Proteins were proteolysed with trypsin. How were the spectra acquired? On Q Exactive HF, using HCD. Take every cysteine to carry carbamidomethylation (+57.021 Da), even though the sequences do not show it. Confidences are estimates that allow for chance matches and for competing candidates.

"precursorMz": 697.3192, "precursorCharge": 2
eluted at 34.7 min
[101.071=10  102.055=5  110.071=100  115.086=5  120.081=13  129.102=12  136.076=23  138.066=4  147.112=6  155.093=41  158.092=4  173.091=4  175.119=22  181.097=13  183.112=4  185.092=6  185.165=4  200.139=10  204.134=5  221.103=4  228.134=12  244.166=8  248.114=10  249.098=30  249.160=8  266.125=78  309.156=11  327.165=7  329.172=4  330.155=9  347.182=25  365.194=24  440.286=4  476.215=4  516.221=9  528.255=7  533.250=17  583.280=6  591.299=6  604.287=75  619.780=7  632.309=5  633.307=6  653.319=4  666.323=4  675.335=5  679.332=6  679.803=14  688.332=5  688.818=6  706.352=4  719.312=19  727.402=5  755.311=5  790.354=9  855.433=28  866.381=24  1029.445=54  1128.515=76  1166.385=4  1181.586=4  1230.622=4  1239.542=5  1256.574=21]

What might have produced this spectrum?
  HQVYFDAPTCR - 0.99

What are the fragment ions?
y1 (175.119); y4 (533.250); y5 (604.287); y6 (719.312); y7 (866.381); y8 (1029.445); y9 (1128.515); y10 (1256.574); b2 (266.125); b3 (365.194); b4 (528.255); b6 (790.354); y1-NH3 (158.092); y4-NH3 (516.221); y10-NH3 (1239.542); y10-H2O 2+ (619.780); b2-H2O (248.114); b2-NH3 (249.098); b3-H2O (347.182); int(QV-CO) (200.139); int(QV) (228.134); immonium Q (101.071); immonium H (110.071); immonium F (120.081); immonium Y (136.076)

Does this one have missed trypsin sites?
Count: 0.

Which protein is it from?
Synaptophysin (SYP, P08247), residues 78 to 88.